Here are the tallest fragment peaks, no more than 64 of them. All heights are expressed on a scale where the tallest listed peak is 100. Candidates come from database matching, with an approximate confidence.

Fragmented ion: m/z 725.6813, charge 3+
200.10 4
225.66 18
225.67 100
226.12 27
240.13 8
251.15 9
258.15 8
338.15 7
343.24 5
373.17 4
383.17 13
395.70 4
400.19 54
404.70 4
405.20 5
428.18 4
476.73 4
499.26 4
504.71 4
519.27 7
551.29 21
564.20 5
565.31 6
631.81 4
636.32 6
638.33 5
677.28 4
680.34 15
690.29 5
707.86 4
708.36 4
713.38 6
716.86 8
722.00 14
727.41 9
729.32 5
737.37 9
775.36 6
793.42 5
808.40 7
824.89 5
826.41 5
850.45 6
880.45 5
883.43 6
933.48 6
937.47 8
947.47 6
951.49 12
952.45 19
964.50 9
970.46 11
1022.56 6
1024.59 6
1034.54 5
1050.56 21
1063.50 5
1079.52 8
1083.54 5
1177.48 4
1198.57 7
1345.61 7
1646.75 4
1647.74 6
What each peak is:
ion	m/z
b(2)	251.15
b(5)	551.29
b(6)	638.33
b(8)	826.41
b(9)	883.43
b(10)	970.46
b(11)	1083.54
b(12)	1198.57
b(13)	1345.61
b(16)	1646.75
b(8)-H2O	808.40
b(8)-H2O^2+	404.70
b(10)-H2O	952.45
b(10)-H2O^2+	476.73
b(16) isotope	1647.74
Peptide candidates:
#1 HLSNVSSTGSIDM[Oxidation]VDSPQLAT (confident, 99%)
Mods: oxidation on M13
Formula: C89H147N25O36S
Monoisotopic mass: 2174.0161 Da
Share of listed intensity explained: 19%
Protein: Microtubule-associated protein tau (MAPT, P10636)
Location: 724-744
Precursor neutral mass: 2174.022 Da
Order not shown by the fragments: H1-L2, S3-V5, S7-T8, V14-S16, P17-T21

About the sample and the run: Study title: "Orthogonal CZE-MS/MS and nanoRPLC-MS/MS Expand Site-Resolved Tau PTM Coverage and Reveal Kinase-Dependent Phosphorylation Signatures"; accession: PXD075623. Species of origin: Homo sapiens. Conditions of this sample: material: recombinant tau protein, isoform 0N3R; treatment: GSK3β kinase. Enzyme: trypsin. Spectra were recorded on Orbitrap Exploris 480 using HCD fragmentation.